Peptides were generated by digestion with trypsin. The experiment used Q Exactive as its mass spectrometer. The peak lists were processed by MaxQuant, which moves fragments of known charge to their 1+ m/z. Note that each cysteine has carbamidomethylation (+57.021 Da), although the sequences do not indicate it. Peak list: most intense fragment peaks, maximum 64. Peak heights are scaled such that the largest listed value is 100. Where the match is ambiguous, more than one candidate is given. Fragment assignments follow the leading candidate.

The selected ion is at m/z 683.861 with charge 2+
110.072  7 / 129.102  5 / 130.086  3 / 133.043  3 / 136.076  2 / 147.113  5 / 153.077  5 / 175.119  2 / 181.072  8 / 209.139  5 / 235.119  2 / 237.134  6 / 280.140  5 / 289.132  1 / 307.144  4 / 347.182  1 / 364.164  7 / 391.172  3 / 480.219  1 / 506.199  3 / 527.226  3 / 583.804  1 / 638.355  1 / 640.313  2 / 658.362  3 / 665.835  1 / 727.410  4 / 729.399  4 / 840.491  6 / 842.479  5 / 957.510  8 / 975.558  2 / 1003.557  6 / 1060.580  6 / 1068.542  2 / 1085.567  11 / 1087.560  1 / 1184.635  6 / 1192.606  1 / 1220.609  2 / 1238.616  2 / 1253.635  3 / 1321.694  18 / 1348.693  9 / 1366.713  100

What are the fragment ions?
147.113 y1+ +K, 307.144 y2+ +C, 364.164 y3+ +G, 527.226 y4+ +Y, 640.313 y5+ +L, 583.804 y9++, 1253.635 y10+ +S, 727.410 b6+, 840.491 b7+ +L, 1003.557 b8+ +Y, 1060.580 b9+ +G, 1220.609 b10+ +C, 129.102 y1-H2O+, 130.086 y1-NH3+, 289.132 y2-H2O+, 975.558 a8+, 1192.606 a10+, 1366.713 precursor+, 133.043 imm C(cam), 136.076 imm Y

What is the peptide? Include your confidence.
ISLRQELYGCK [99%]